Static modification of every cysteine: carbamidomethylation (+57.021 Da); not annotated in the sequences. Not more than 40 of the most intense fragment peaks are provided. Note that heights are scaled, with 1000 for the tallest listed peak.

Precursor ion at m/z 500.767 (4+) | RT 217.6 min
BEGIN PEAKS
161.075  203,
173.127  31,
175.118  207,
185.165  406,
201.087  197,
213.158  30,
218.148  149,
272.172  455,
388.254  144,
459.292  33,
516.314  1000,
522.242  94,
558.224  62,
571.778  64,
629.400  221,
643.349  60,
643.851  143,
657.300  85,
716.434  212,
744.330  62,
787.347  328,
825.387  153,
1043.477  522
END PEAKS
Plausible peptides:
1) SFDHAVSVAEVAASIGAGLAK - 0.99
Elemental formula: C88H142N24O29
Theoretical neutral mass: 1999.0375 Da
Explained intensity: 62%
Bond coverage: 11 of 20
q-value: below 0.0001
Taxon: Pseudomonas putida
Precursor neutral mass: 1999.039 Da
Order not fixed by the main ion series: S1-A5, V8-E10, G18-L19, A20-K21
Annotation:
201.09: internal AE
218.15: y2
388.25: y4
459.29: y5
516.31: y6
522.24: b10²⁺
558.22: b5
571.78: b11²⁺
629.40: y7
657.30: b6
716.43: y8
744.33: b7
825.39: b8-H2O
1043.48: b10

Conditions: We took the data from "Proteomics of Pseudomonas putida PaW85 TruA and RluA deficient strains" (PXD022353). Source organism: Pseudomonas putida KT2440. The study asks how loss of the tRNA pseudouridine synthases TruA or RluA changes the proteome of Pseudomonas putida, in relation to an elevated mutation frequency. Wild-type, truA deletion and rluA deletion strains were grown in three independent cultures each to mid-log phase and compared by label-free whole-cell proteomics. Sample details: strain: PaW85 (KT2440 isogenic); material: whole cells; genotype: truA deletion; medium: M9 glucose + casamino acids; time: mid-log phase. The sample was digested using trypsin. Run on LTQ Orbitrap XL.